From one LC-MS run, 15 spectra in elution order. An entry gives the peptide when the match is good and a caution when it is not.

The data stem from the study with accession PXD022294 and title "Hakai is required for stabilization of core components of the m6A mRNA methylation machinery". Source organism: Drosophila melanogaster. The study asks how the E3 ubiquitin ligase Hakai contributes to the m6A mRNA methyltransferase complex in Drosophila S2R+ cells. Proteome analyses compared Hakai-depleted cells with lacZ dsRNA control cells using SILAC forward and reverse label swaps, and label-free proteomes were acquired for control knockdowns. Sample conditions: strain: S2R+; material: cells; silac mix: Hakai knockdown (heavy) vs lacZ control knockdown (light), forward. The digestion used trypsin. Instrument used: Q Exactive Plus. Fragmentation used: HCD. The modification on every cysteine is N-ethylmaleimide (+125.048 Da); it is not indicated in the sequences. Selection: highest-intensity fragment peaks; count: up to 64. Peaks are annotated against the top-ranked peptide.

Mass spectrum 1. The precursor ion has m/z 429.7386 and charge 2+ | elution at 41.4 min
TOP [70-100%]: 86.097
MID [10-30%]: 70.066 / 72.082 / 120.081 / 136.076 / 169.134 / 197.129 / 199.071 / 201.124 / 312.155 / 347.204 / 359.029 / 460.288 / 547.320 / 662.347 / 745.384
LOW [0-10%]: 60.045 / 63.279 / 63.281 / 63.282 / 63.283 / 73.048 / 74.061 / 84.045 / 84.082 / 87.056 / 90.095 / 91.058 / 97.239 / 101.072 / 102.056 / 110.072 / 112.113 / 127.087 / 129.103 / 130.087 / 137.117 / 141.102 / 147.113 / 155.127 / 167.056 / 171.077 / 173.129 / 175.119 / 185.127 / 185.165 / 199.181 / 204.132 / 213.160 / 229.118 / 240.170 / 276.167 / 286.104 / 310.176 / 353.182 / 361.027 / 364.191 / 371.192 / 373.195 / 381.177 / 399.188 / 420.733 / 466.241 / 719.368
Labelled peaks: 60.045 = immonium S, 74.061 = immonium T, 86.097 = immonium L/I, 112.113 = a1, 169.134 = a2, 173.129 = int SI-CO, 175.119 = y1, 185.127 = int IA, 197.129 = b2, 201.124 = int SI, 276.167 = y2, 312.155 = b3, 347.204 = y3, 371.192 = a4, 381.177 = b4-H2O, 399.188 = b4, 420.733 = precursor-H2O++, 460.288 = y4, 547.320 = y5, 662.347 = y6, 719.368 = y7
ID: [Delta:H(2)C(2)]-LGDSIATR
Estimated confidence: probable
Calculated monoisotopic mass: 857.4607 Da | Intensity explained: 54% | Residues whose order the peaks leave open: none

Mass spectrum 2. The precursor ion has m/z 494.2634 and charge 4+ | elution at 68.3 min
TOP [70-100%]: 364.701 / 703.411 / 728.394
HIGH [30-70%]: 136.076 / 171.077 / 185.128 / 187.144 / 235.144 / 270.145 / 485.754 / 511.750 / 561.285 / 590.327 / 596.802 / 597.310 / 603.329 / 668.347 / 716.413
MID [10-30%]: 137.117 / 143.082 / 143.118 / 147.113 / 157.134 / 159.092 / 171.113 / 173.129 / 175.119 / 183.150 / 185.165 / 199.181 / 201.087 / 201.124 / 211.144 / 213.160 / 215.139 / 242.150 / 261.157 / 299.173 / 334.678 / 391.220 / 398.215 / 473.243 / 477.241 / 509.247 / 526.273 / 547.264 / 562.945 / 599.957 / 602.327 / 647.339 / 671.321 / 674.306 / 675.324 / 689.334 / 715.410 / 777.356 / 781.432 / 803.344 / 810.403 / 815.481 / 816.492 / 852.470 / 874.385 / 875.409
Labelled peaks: 147.113 = y1, 242.150 = int AVA, 261.157 = y3, 334.678 = y7++, 391.220 = y8++, 398.215 = y4, 509.247 = b4, 511.750 = b9++, 526.273 = y5, 561.285 = b10++, 596.802 = b11++, 597.310 = y6, 668.347 = y7, 781.432 = y8, 852.470 = y9
ID: HQDKLEAEAVALAAQHGGK as its M+1 isotope
Estimated confidence: confident
Calculated monoisotopic mass: 1972.0126 Da | Intensity explained: 23% | Residues whose order the peaks leave open: H1-K4, L5-A9

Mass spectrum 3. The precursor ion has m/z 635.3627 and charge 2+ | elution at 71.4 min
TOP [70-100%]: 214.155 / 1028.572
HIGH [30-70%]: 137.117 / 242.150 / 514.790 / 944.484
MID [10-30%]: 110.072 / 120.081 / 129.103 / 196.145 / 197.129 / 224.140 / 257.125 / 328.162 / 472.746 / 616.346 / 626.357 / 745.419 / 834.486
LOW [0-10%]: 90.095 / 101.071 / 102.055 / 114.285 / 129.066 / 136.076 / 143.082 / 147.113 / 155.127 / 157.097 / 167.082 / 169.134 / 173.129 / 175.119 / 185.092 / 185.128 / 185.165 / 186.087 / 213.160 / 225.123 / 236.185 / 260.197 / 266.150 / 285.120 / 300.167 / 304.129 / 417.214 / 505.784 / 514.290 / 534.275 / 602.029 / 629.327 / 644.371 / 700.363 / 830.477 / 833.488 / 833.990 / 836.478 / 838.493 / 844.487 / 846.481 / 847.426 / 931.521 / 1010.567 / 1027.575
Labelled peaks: 101.071 = a1, 137.117 = y1-H2O, 155.127 = y1, 157.097 = int PS-CO, 167.082 = int PS-H2O, 185.092 = int PS, 214.155 = a2, 224.140 = b2-H2O, 225.123 = b2-NH3, 242.150 = b2, 505.784 = y10-H2O++, 514.790 = y10++, 626.357 = b6, 644.371 = y6, 745.419 = y7, 844.487 = y8, 931.521 = y9, 1028.572 = b10
ID: QIPSVTSTLTSK[Label:13C(6)15N(2)]
Estimated confidence: confident
Calculated monoisotopic mass: 1268.7067 Da | Intensity explained: 53% | Residues whose order the peaks leave open: Q1-I2, S7-T10

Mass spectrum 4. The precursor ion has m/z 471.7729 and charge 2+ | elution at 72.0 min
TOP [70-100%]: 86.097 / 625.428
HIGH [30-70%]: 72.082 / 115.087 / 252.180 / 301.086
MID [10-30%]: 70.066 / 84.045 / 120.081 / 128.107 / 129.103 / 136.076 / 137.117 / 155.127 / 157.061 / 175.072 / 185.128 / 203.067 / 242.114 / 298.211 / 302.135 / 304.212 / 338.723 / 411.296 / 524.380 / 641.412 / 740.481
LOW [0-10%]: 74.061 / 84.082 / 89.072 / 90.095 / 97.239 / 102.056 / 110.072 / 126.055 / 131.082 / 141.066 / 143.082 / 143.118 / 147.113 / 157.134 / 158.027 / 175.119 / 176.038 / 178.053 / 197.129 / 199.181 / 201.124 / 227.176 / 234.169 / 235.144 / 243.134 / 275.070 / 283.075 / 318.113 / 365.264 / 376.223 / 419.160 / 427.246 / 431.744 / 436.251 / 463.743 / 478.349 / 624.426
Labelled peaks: 70.066 = immonium P, 72.082 = immonium V, 86.097 = immonium L/I, 136.076 = immonium Y, 137.117 = y1-H2O, 155.127 = y1, 175.072 = a2, 203.067 = b2, 234.169 = y2-H2O, 252.180 = y2, 302.135 = b3, 365.264 = y3, 376.223 = int VYL, 478.349 = y4, 641.412 = y5, 740.481 = y6
ID: SDVYLLPK[Label:13C(6)15N(2)]
Estimated confidence: confident
Calculated monoisotopic mass: 941.5313 Da | Intensity explained: 42% | Residues whose order the peaks leave open: S1-D2

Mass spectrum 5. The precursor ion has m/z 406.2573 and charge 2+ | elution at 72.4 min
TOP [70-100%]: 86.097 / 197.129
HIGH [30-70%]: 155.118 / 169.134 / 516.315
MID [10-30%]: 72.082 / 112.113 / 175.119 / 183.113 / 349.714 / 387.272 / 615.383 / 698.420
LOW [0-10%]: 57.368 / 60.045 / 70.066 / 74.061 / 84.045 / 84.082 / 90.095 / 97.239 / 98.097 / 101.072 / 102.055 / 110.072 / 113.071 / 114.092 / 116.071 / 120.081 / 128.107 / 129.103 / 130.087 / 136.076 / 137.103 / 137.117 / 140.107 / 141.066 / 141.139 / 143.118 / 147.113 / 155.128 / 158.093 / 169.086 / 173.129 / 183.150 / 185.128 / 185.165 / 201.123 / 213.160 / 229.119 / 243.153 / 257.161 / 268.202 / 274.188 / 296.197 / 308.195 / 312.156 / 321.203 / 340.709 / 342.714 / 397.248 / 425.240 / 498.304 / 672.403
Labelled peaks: 72.082 = immonium V, 84.045 = immonium E-H2O, 86.097 = immonium L/I, 102.055 = immonium E, 112.113 = a1, 140.107 = b1, 158.093 = y1-NH3, 169.134 = a2, 175.119 = y1, 185.165 = int IV-CO, 197.129 = b2, 201.123 = int VE-CO, 213.160 = int IV, 229.119 = int VE, 257.161 = y2-NH3, 268.202 = a3, 274.188 = y2, 296.197 = b3, 308.195 = y5++, 387.272 = y3, 397.248 = precursor-H2O++, 425.240 = b4, 498.304 = y4-H2O, 516.315 = y4, 615.383 = y5, 672.403 = y6
ID: [Delta:H(2)C(2)]-LGVEIVR
Estimated confidence: probable
Calculated monoisotopic mass: 810.4963 Da | Intensity explained: 67% | Residues whose order the peaks leave open: none

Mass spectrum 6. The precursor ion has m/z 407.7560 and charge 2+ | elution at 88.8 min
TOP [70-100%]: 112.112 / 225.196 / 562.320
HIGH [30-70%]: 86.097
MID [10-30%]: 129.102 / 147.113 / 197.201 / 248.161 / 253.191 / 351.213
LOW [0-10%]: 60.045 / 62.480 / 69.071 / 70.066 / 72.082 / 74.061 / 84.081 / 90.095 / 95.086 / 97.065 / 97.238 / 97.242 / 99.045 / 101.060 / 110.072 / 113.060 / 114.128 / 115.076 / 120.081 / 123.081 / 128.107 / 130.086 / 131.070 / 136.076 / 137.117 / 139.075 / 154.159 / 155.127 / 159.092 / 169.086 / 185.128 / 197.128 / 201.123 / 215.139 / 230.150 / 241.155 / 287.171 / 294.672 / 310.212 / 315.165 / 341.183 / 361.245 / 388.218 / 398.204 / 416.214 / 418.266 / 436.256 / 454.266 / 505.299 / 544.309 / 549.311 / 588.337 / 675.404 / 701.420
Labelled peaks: 60.045 = immonium S, 74.061 = immonium T, 84.081 = immonium K-NH3, 86.097 = immonium L/I, 112.112 = a1, 129.102 = y1-H2O, 130.086 = y1-NH3, 147.113 = y1, 197.128 = int LT-H2O, 201.123 = y4-NH3++, 215.139 = int LT, 225.196 = a2, 230.150 = y2-H2O, 248.161 = y2, 253.191 = b2, 310.212 = b3, 315.165 = int LGSG, 361.245 = y3, 418.266 = y4, 436.256 = b5-H2O, 454.266 = b5, 505.299 = y5, 544.309 = y6-H2O, 562.320 = y6, 675.404 = y7
ID: [Delta:H(2)C(2)]-ILGSGLTK
Estimated confidence: likely

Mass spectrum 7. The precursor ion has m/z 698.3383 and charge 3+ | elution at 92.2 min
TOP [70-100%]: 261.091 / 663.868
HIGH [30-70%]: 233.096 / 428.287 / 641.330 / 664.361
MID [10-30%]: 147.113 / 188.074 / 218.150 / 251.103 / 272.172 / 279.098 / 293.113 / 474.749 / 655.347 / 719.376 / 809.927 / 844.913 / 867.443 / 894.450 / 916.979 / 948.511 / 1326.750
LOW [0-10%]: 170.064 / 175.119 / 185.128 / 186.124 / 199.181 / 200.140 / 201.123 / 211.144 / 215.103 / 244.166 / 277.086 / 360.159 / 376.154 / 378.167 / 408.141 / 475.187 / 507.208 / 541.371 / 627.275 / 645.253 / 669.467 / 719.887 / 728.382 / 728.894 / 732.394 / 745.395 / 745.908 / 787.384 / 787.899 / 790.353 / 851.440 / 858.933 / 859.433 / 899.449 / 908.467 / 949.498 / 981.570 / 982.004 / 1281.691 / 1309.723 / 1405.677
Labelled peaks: 147.113 = y1, 200.140 = y2-H2O, 201.123 = y2-NH3, 218.150 = y2, 277.086 = b2, 376.154 = b3, 428.287 = y4, 541.371 = y5, 669.467 = y6, 719.376 = y12++, 899.449 = y15-NH3++
ID: M[Oxidation]EVDYEPACNEKIPLAK as its M+2 isotope
Estimated confidence: probable
Runners-up: M[Oxidation]EVDYEPACN[Deamidated]EKIPLAK as its M+1 isotope - unlikely
Either deamidation, or the instrument picked a heavier isotope.
Calculated monoisotopic mass: 2089.9700 Da | Intensity explained: 16% | Residues whose order the peaks leave open: M1-E2, D4-Y5, E6-E11, P14-L15

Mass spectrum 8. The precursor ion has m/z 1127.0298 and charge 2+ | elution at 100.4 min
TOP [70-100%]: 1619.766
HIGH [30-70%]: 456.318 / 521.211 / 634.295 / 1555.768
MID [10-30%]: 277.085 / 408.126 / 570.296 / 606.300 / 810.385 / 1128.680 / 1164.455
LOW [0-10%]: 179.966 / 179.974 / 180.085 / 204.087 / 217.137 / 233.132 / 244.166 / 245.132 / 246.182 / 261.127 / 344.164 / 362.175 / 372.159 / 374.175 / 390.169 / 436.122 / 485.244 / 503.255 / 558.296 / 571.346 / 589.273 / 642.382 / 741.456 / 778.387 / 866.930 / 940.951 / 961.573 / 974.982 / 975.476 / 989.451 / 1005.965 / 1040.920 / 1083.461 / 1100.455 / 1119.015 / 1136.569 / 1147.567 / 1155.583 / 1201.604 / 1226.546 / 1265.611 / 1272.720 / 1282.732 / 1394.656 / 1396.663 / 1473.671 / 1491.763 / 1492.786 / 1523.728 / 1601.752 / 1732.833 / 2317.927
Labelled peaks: 217.137 = int MI-CO, 233.132 = a2, 245.132 = int MI, 246.182 = y2, 261.127 = b2, 277.085 = int M[Oxidation]E, 362.175 = a3, 372.159 = b3-H2O, 374.175 = int EMI, 390.169 = b3, 408.126 = int M[Oxidation]EM, 456.318 = y4, 521.211 = b4, 570.296 = b5-CH4SO, 571.346 = y5, 606.300 = a5, 634.295 = b5, 642.382 = y6, 741.456 = y7, 810.385 = y14++, 866.930 = y15++, 1100.455 = b9-NH3, 1136.569 = y10, 1265.611 = y11, 1394.656 = y12, 1601.752 = y14-H2O, 1619.766 = y14
ID: LM[Oxidation]EMIPQEEM[Dioxidation]TMVADPIVK
Estimated confidence: possible
Runners-up: LMEM[Oxidation]IPQEEMTM[Dioxidation]VADPIVK - unlikely; LMEM[Oxidation]IPQEEM[Dioxidation]TMVADPIVK - unlikely
Too few site-determining ions to place the modification firmly.

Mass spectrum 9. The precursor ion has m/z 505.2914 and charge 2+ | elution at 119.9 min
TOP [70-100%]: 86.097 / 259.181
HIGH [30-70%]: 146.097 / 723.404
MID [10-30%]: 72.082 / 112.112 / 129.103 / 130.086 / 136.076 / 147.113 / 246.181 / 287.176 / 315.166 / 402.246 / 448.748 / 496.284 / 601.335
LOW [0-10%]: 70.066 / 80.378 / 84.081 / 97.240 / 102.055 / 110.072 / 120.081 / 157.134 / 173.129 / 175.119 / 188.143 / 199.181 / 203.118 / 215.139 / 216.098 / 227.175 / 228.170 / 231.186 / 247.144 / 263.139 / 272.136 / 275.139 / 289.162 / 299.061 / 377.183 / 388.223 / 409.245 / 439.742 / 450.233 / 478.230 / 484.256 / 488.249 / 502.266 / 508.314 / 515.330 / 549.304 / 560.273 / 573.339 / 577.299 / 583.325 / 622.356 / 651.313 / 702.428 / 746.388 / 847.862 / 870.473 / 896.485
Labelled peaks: 72.082 = immonium V, 84.081 = immonium K-NH3, 86.097 = immonium L/I, 112.112 = a1, 120.081 = immonium F, 129.103 = y1-H2O, 130.086 = y1-NH3, 136.076 = immonium Y, 147.113 = y1, 216.098 = int TN, 228.170 = y2-H2O, 246.181 = y2, 259.181 = a2, 263.139 = int VY, 287.176 = b2, 315.166 = int TNV, 377.183 = int NVY, 388.223 = b3, 409.245 = y3, 478.230 = int TNVY, 484.256 = b4-H2O, 496.284 = precursor-H2O++, 502.266 = b4, 508.314 = y4, 573.339 = a5, 583.325 = b5-H2O, 601.335 = b5, 622.356 = y5, 723.404 = y6, 746.388 = b6-H2O, 870.473 = y7
ID: [Delta:H(2)C(2)]-LFTNVYVK
Estimated confidence: probable
Calculated monoisotopic mass: 1008.5644 Da | Intensity explained: 77% | Residues whose order the peaks leave open: none

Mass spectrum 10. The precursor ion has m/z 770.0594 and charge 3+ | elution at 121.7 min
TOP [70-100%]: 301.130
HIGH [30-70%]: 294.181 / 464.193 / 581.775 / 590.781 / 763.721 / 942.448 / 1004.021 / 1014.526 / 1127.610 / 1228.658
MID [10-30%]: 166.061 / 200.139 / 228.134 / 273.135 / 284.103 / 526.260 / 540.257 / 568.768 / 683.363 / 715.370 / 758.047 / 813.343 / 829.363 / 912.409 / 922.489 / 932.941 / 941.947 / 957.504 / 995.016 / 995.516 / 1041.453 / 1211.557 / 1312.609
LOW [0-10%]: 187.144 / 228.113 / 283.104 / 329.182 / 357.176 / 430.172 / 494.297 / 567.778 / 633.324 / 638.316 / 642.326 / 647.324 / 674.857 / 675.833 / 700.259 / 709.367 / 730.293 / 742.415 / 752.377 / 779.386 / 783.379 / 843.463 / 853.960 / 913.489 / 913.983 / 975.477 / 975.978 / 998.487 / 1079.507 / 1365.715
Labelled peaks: 273.135 = a2, 294.181 = y2, 301.130 = b2, 430.172 = int YHE, 464.193 = b3, 494.297 = y4, 540.257 = b8++, 581.775 = b9-H2O++, 590.781 = b9++, 638.316 = b10-H2O++, 647.324 = b10++, 675.833 = b11++, 683.363 = y12++, 715.370 = y18+++, 730.293 = b5, 742.415 = y6, 763.721 = precursor-H2O+++, 783.379 = b13++, 829.363 = b6, 843.463 = y7, 853.960 = y15++, 913.489 = y16-H2O++, 913.983 = y16-NH3++, 922.489 = y16++, 941.947 = b16-H2O++, 942.448 = b7, 957.504 = y8, 995.016 = y17-H2O++, 995.516 = y17-NH3++, 998.487 = b17-H2O++, 1004.021 = y17++, 1014.526 = y9, 1079.507 = b8, 1127.610 = y10, 1228.658 = y11, 1365.715 = y12
ID: YHYHEVLHTIGNTFTSIFK as its M+1 isotope
Estimated confidence: confident
Calculated monoisotopic mass: 2306.1484 Da | Intensity explained: 74% | Residues whose order the peaks leave open: F14-T15, S16-I17, F18-K19

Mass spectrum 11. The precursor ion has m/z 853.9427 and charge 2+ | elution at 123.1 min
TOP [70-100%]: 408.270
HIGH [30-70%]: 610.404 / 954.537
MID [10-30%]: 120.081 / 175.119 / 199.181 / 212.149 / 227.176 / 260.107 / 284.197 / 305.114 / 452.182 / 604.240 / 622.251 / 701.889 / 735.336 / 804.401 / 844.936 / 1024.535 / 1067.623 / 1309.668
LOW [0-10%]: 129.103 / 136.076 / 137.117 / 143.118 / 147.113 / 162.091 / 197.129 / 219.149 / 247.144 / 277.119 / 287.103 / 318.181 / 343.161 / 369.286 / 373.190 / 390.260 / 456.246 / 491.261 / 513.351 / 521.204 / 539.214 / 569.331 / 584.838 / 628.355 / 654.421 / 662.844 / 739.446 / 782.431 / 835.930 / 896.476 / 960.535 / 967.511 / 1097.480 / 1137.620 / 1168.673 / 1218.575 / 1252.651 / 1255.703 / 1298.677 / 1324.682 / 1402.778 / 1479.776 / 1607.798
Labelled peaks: 120.081 = immonium F, 162.091 = a1, 175.119 = y1, 277.119 = a2, 287.103 = b2-H2O, 305.114 = b2, 452.182 = b3, 513.351 = y4, 521.204 = b4-H2O, 539.214 = b4, 584.838 = y10++, 610.404 = y5, 622.251 = b5-H2O, 628.355 = y11++, 701.889 = y12++, 735.336 = b6-H2O, 739.446 = y6, 844.936 = precursor-H2O++, 954.537 = y8, 1067.623 = y9, 1097.480 = b9, 1168.673 = y10, 1255.703 = y11, 1402.778 = y12
ID: [Acetyl]-FDFSTITNEPPLKR
Estimated confidence: likely

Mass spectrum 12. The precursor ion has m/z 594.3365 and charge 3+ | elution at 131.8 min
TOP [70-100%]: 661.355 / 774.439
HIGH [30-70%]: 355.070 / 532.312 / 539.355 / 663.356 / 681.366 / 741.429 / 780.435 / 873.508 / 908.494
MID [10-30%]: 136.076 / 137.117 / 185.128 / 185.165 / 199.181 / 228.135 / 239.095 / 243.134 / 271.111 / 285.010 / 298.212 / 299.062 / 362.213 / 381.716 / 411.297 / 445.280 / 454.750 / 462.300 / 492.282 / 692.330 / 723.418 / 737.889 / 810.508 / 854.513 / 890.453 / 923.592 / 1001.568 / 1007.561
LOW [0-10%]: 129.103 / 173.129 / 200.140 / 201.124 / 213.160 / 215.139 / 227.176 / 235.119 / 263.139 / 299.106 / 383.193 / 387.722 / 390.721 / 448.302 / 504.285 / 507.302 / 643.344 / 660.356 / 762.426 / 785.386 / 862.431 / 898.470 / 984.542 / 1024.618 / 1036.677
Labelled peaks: 173.129 = int LS-CO, 185.128 = y1, 185.165 = int VL-CO, 200.140 = int VQ-CO, 201.124 = int LS, 213.160 = int VL, 215.139 = int EL-CO, 228.135 = int VQ, 243.134 = int EL, 298.212 = y2, 381.716 = b7-H2O++, 387.722 = y6++, 390.721 = b7++, 445.280 = y3, 454.750 = b8++, 492.282 = y8-H2O++, 504.285 = b9++, 507.302 = b4, 532.312 = y4, 643.344 = y5-H2O, 660.356 = b12-NH3++, 661.355 = y5, 663.356 = b6-H2O, 681.366 = b6, 762.426 = b7-H2O, 774.439 = y6, 780.435 = b7, 873.508 = y7, 908.494 = b8, 984.542 = y8-NH3, 1001.568 = y8, 1007.561 = b9
ID: K[Label:13C(6)15N(2)]QELSSVQVLESFIR[Label:13C(6)15N(4)]
Estimated confidence: confident
Calculated monoisotopic mass: 1779.9850 Da | Intensity explained: 60% | Residues whose order the peaks leave open: K1-L4

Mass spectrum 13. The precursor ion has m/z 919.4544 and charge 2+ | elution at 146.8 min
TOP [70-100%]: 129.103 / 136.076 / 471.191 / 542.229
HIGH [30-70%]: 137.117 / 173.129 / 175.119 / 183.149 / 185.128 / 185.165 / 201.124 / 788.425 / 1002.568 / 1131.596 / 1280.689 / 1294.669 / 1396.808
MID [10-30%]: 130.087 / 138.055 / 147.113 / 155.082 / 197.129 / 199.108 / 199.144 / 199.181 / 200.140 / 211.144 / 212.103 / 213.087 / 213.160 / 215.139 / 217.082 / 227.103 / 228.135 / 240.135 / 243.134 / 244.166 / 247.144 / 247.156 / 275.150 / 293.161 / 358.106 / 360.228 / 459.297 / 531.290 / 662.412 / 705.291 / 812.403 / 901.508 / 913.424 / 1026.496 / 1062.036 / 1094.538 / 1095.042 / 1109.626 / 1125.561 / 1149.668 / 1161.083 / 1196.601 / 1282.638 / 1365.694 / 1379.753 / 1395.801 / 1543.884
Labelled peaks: 136.076 = immonium Y, 175.119 = y1, 358.106 = b2, 471.191 = b3, 531.290 = y4, 542.229 = b4, 705.291 = b5, 788.425 = y7, 901.508 = y8, 1002.568 = y9, 1131.596 = y10, 1294.669 = y11, 1365.694 = y12
ID: CELAYETLGTVEVQR as its M+2 isotope
Estimated confidence: confident
Calculated monoisotopic mass: 1834.8771 Da | Intensity explained: 30% | Residues whose order the peaks leave open: C1-E2, G9-V11, E12-Q14

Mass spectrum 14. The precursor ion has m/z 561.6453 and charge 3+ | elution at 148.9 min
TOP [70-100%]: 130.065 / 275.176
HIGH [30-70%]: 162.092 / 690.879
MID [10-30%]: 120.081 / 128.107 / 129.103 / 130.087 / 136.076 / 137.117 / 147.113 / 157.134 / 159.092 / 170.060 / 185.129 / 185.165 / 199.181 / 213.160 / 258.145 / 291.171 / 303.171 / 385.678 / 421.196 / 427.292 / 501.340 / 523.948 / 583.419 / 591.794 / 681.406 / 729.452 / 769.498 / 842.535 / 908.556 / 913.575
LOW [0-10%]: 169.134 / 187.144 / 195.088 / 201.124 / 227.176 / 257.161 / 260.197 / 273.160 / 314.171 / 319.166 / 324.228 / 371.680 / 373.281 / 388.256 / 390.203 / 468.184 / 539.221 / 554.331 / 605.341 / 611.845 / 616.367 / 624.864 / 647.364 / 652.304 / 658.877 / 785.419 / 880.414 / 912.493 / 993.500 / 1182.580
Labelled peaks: 129.103 = y1-H2O, 130.087 = y1-NH3, 136.076 = immonium Y, 147.113 = y1, 257.161 = y2-H2O, 258.145 = y2-NH3, 303.171 = b2, 385.678 = b7++, 388.256 = y3, 390.203 = b3, 421.196 = b8++, 501.340 = y4, 554.331 = y10++, 591.794 = b11++, 611.845 = y11++, 616.367 = y5, 647.364 = y12++, 690.879 = y13++, 729.452 = y6, 842.535 = y7, 913.575 = y8, 1182.580 = b11
ID: [Delta:H(2)C(2)]-LYSADGHALIDLLQK
Estimated confidence: possible

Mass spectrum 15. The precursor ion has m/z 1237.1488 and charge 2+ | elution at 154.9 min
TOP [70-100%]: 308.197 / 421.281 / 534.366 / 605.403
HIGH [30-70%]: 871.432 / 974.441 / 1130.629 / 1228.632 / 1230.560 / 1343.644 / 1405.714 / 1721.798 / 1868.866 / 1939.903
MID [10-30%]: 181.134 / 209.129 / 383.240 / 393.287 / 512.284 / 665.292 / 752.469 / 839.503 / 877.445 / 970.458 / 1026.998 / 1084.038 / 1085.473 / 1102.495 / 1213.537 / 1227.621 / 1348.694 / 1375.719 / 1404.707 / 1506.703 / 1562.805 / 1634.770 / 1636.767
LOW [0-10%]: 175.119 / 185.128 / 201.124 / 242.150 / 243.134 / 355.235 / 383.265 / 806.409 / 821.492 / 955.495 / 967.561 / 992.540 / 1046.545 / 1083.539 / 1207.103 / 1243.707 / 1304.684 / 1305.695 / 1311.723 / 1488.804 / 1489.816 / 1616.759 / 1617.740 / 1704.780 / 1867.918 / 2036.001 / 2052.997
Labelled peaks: 175.119 = y1, 242.150 = b2, 355.235 = b3, 665.292 = y5, 877.445 = y7, 1304.684 = y11, 1305.695 = y11 isotope, 1311.723 = y12-CH4SO, 1375.719 = y12, 1488.804 = y13, 1489.816 = y13 isotope
ID: QILNSCSIIASNLLLVDEVM[Oxidation]R as its M+1 isotope
Estimated confidence: likely